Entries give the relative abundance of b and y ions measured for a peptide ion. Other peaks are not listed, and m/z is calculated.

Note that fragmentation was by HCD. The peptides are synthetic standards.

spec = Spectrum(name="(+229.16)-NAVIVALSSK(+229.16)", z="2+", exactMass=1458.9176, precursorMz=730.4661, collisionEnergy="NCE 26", mass_to_charge=np.array([344.2131,376.2757,415.2502,463.3078,514.3187,550.3398,627.4027,663.4238,726.4711,734.4610,797.5082,833.5294,910.5923,946.6135,997.6243,1045.6819,1116.7190]), y=np.array([28,21,39,36,91,68,87,42,100,88,61,88,50,88,24,37,22]), ann=["b1","y1","b2","y2","b3","y3","b4","y4","b5","y5","b6","y6","b7","y7","b8","y8","y9"])

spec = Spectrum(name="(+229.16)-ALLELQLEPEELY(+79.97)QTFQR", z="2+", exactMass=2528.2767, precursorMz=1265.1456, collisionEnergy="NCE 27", mass_to_charge=np.array([175.1190,301.2073,414.2914,450.2459,527.3754,551.2936,656.4180,769.5021,897.5607,922.3818,1010.6448,1035.4659,1139.6874,1365.7827,1390.6039,1519.6465,1607.9093,1632.7306,1873.8732]), y=np.array([11,10,19,8,21,7,25,29,39,8,45,8,100,9,79,23,7,25,10]), ann=["y1","b1","b2","y3","b3","y4","b4","b5","b6","y6","b7","y7","b8","b10","y10","y11","b12","y12","y14"])

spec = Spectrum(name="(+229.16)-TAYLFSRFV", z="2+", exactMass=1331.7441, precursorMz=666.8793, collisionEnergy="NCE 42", mass_to_charge=np.array([118.0863,265.1547,328.1818,331.2179,402.2550,421.2558,508.2878,534.8056,565.3184,608.3398,655.3562,678.4024,768.4403,825.4708,912.5028,931.5036,1002.5407]), y=np.array([3,23,1,37,52,8,9,13,100,3,9,80,9,23,11,10,12]), ann=["y1","y2","y5^2","b1","b2","y3","y4","b7^2","b3","b8^2","y5","b4","y6","b5","b6","y7","y8"])

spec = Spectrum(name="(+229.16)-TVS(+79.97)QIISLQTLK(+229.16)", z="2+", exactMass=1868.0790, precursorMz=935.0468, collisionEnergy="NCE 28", mass_to_charge=np.array([331.2179,376.2757,430.2863,489.3598,590.4075,718.4661,831.5501,838.4273,918.5822,951.5114,1031.6663,1144.7502,1272.8088,1279.6860,1439.8073]), y=np.array([46,100,50,27,45,40,15,38,93,33,74,17,49,10,11]), ann=["b1","y1","b2","y2","y3","y4","y5","b5","y6","b6","y7","y8","y9","b9","y10"])

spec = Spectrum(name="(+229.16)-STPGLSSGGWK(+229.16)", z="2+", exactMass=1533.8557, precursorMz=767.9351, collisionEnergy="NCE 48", mass_to_charge=np.array([317.2022,376.2757,418.2499,515.3027,562.3550,572.3242,619.3765,676.3979,685.4082,763.4300,772.4402,850.4620,859.4723,916.4937,963.5461,973.5152,1020.5676,1117.6204]), y=np.array([100,44,40,1,10,19,7,10,5,7,3,7,2,1,1,1,2,3]), ann=["b1","y1","b2","b3","y2","b4","y3","y4","b5","y5","b6","y6","b7","b8","y7","b9","y8","y9"])